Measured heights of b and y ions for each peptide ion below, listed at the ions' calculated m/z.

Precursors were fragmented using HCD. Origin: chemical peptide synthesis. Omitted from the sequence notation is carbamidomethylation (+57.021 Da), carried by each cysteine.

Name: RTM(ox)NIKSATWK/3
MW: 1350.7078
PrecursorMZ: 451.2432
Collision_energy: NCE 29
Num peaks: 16
147.113 695 y1
260.121 87 b4(2+)
333.192 261 y2
360.706 43 y6(2+)
405.191 87 b3
424.226 304 b7(2+)
434.240 130 y3
459.745 43 b8(2+)
505.277 130 y4
510.269 87 b9(2+)
519.234 521 b4
547.787 43 y9(2+)
592.309 999 y5
632.318 565 b5
720.404 478 y6
760.413 87 b6

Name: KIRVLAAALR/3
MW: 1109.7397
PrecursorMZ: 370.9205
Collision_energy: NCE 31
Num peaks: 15
175.119 210 y1
249.182 10 b4(2+)
288.203 100 y2
305.724 20 b5(2+)
359.240 250 y3
398.287 20 b3
430.277 350 y4
435.288 160 y8(2+)
491.830 999 y9(2+)
501.314 310 y5
610.440 20 b5
614.398 50 y6
681.477 20 b6
713.467 50 y7
752.514 10 b7

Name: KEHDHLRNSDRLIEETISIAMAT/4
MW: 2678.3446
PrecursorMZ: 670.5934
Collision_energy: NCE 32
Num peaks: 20
120.066 393 y1
191.103 279 y2
258.145 16 b2
322.143 49 y3
393.180 16 y4
510.231 82 b4
616.792 33 b10(2+)
624.982 33 b15(3+)
658.664 295 b16(3+)
696.359 295 b17(3+)
725.370 999 b18(3+)
763.065 98 b19(3+)
786.744 311 b20(3+)
830.424 49 b21(3+)
936.969 33 b15(2+)
987.493 115 b16(2+)
1044.035 131 b17(2+)
1087.551 279 b18(2+)
1144.093 115 b19(2+)
1179.612 213 b20(2+)

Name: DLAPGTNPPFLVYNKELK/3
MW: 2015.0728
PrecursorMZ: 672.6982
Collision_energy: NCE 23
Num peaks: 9
147.113 10 y1
229.118 430 b2
260.197 20 y2
300.155 220 b3
731.409 200 y12(2+)
781.932 20 y13(2+)
810.443 40 y14(2+)
858.970 999 y15(2+)
894.488 120 y16(2+)

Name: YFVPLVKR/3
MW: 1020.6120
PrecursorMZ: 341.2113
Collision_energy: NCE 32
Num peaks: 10
175.119 270 y1
258.187 40 y4(2+)
303.214 140 y2
306.713 739 y5(2+)
311.139 70 b2
356.247 20 y6(2+)
402.282 509 y3
410.207 10 b3
515.366 529 y4
612.419 999 y5

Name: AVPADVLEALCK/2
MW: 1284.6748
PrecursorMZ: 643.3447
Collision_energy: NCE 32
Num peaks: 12
147.113 70 y1
171.113 100 b2
307.143 280 y2
420.228 130 y3
491.265 230 y4
558.292 999 y10(2+)
620.307 300 y5
733.391 480 y6
832.460 190 y7
947.487 639 y8
1018.524 460 y9
1115.577 340 y10

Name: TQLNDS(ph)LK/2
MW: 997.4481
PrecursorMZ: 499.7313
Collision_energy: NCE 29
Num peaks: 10
147.113 150 y1
230.114 769 b2
260.197 100 y2
343.198 70 b3
385.178 120 y6(2+)
427.195 30 y3
449.208 30 y7(2+)
542.222 40 y4
656.265 200 y5
769.349 999 y6

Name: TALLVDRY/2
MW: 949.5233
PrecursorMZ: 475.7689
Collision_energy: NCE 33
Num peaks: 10
173.092 629 b2
182.081 70 y1
286.176 250 b3
338.182 250 y2
399.260 20 b4
453.209 180 y3
552.278 909 y4
665.362 999 y5
778.446 779 y6
849.483 120 y7

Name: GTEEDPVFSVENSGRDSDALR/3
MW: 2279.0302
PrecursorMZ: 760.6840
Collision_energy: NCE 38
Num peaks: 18
159.076 90 b2
175.119 270 y1
288.119 40 b3
288.203 10 y2
359.240 440 y3
417.162 20 b4
545.765 110 y10(2+)
561.299 170 y5
610.287 50 y11(2+)
659.821 60 y12(2+)
676.326 40 y6
703.337 180 y13(2+)
776.871 340 y14(2+)
826.405 130 y15(2+)
874.932 999 y16(2+)
932.445 90 y17(2+)
996.966 50 y18(2+)
1391.596 70 b13

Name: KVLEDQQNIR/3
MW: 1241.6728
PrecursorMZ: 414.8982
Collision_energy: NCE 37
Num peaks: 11
175.119 999 y1
228.171 143 b2
288.203 479 y2
341.255 357 b3
402.246 907 y3
470.297 133 b4
530.305 581 y4
585.324 214 b5
658.363 51 y5
713.383 71 b6
773.390 41 y6

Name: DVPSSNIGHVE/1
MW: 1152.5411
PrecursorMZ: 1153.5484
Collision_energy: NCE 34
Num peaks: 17
215.103 30 b2
247.129 100 y2
312.155 30 b3
384.188 879 y3
399.187 30 b4
441.209 999 y4
554.293 310 y5
600.262 110 b6
668.336 200 y6
713.346 150 b7
755.368 180 y7
770.368 120 b8
842.400 90 y8
907.427 769 b9
939.453 879 y9
1006.495 290 b10
1038.521 160 y10

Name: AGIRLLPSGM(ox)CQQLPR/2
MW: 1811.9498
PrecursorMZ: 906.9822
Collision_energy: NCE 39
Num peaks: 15
129.066 58 b2
175.119 365 y1
242.150 250 b3
272.172 749 y2
385.256 211 y3
398.251 788 b4
511.335 250 b5
513.314 115 y4
624.419 999 b6
641.373 288 y5
801.404 250 y6
808.504 115 b8
865.525 192 b9
1012.561 38 b10
1189.545 58 y10

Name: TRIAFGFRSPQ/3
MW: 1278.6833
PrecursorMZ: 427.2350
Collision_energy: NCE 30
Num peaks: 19
147.076 110 y1
186.124 20 b3(2+)
221.642 40 b4(2+)
244.129 130 y2
258.156 150 b2
331.161 40 y3
346.180 20 y6(2+)
371.240 200 b3
442.277 999 b4
475.272 220 b8(2+)
487.262 200 y4
518.788 290 b9(2+)
567.314 50 b10(2+)
589.346 130 b5
634.331 190 y5
646.367 170 b6
691.352 509 y6
793.436 20 b7
838.421 60 y7